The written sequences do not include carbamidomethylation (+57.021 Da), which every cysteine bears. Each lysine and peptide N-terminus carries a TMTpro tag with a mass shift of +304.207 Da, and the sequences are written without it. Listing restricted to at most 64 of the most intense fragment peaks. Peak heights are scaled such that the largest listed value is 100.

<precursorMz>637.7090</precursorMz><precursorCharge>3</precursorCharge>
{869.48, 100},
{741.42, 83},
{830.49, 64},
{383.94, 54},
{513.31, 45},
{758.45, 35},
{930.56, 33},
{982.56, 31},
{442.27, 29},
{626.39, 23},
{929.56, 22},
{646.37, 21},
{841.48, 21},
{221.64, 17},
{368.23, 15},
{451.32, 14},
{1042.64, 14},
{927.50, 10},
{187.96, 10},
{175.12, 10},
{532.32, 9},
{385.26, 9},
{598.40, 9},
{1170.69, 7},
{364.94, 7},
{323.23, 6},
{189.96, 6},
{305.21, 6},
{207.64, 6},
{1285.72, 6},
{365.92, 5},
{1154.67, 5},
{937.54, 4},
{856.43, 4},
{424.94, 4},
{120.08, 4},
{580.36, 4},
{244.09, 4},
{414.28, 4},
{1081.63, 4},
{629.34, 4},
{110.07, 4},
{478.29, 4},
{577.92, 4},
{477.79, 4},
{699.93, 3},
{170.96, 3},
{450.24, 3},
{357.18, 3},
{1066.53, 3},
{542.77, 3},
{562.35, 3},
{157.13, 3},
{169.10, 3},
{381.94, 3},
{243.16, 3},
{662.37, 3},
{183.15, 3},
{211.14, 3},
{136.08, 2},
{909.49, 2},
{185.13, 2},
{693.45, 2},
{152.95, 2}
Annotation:
mz,ion
175.12,y1
385.26,y3
532.32,y4
646.37,y5
830.49,y7
929.56,y8
1042.64,y9
1170.69,y10
1285.72,y11
442.27,b1
221.64,b1++
513.31,b2
626.39,b3
741.42,b4
869.48,b5
982.56,b6
1081.63,b7
368.23,y3-NH3
629.34,y5-NH3
414.28,a1
598.40,a3
841.48,a5
157.13,internal AL-CO
183.15,internal PL-CO
185.13,internal AL
211.14,internal PL
244.09,internal DQ
357.18,internal LDQ
110.07,imm. H
120.08,imm. F
305.21,cleaved tag
Call: HALDQLVALNFPLR
Reliability: near certain
Mods: only the fixed ones
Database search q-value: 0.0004
Protein match: DNA-dependent protein kinase catalytic subunit (LOC103061618, A0A9F2WJ16)
Organism: Python bivittatus
Neutral mass: 1910.105 Da
Residues the ladder does not order: A8-L9, P12-L13

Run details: Derived from Python bivittatus. Recorded for this sample: material: heart ventricle tissue; mixed: pooled feeding timepoints (TMT multiplex). Digestion of the proteins employed trypsin. The spectra were recorded on Q Exactive HF-X. Fragment peaks have been charge-reduced to 1+ wherever their charge could be determined.